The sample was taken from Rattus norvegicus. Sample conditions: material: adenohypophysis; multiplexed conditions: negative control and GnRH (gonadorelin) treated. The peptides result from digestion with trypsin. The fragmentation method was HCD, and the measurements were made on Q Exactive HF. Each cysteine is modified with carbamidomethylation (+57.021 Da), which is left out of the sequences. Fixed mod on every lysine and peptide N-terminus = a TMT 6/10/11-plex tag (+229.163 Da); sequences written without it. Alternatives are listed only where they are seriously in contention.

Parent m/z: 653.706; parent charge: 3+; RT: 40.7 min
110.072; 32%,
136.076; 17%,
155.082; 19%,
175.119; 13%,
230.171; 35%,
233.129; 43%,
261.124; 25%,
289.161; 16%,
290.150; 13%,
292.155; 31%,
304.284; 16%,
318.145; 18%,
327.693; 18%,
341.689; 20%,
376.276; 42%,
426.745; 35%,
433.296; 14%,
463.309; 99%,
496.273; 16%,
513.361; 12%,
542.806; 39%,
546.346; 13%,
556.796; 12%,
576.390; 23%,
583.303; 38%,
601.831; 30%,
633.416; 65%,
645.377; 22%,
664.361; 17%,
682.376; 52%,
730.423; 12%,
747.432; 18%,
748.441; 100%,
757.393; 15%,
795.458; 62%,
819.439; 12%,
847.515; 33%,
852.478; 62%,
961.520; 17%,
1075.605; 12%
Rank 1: EHSVLGPYVDGLSK (prob. 0.99)
Modifications: only the fixed ones; Elemental formula: C83[13C]8H145N19[15N]2O26; Monoisotopic mass: 1958.0879 Da; Matched intensity: 76%; Bonds covered: 11 of 13; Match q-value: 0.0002; Source protein: Kinesin family member 13B (Kif13b, A0ABK0LK29); Residues: 249-262; Precursor neutral mass: 1958.096 Da
Ion assignments: 748.44 y5 | 463.31 y2 | 633.42 y4 | 852.48 b6 | 795.46 b5 | 682.38 b4 | 233.13 internal-PY-CO | 376.28 y1 | 583.30 b3 | 426.75 b6²⁺ | 230.17 cleaved tag | 847.52 y6 | 110.07 H immonium | 292.16 b3²⁺ | 261.12 internal-PY | 576.39 y3 | 341.69 b4²⁺ | 155.08 internal-GP | 318.15 internal-GPY | 136.08 Y immonium | 664.36 b4-H2O | 496.27 b2 | 730.42 y5-H2O | 556.80 b8²⁺